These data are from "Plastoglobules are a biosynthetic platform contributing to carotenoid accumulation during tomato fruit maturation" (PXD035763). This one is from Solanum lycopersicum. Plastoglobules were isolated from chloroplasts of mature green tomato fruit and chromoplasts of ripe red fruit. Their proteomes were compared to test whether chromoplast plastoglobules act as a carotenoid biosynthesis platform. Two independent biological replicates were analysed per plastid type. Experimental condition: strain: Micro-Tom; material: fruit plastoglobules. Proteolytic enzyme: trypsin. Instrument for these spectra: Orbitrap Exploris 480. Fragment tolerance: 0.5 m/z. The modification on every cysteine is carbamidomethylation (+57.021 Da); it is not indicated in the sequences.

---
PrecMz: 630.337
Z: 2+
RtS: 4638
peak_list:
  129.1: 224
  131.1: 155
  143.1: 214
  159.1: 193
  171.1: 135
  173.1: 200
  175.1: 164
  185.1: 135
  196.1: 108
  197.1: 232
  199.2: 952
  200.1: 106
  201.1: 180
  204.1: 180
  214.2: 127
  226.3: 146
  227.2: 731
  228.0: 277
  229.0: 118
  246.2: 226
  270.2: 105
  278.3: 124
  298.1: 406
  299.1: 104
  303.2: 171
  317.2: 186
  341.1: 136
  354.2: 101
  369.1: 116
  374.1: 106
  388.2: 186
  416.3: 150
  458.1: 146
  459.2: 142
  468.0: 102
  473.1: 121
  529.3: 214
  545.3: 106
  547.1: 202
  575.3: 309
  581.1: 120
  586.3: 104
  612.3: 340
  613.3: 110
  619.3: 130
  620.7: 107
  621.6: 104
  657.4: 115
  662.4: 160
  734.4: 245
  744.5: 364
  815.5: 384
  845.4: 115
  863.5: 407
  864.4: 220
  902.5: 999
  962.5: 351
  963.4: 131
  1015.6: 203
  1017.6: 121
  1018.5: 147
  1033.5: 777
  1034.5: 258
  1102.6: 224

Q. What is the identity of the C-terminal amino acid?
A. Residue: lysine (K).

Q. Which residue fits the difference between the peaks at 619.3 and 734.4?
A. Taking the difference yields 115.1, in agreement with aspartate (D), residue mass 115.0.

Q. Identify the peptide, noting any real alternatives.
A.
  LLAVEDCAALGK (high, 99%)

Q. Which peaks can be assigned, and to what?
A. 129.1 (y1-H2O), 199.2 (a2), 204.1 (y2), 227.2 (b2), 270.2 (a3), 298.1 (b3), 317.2 (y3), 388.2 (y4), 619.3 (y6), 734.4 (y7), 845.4 (y8-H2O), 863.5 (y8), 864.4 (y8 isotope), 962.5 (y9), 963.4 (y9 isotope), 1033.5 (y10), 1034.5 (y10 isotope)

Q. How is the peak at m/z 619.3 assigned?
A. Ion y6 is the peak at m/z 619.3: the last 6 residues (CAALGK), charge 1+.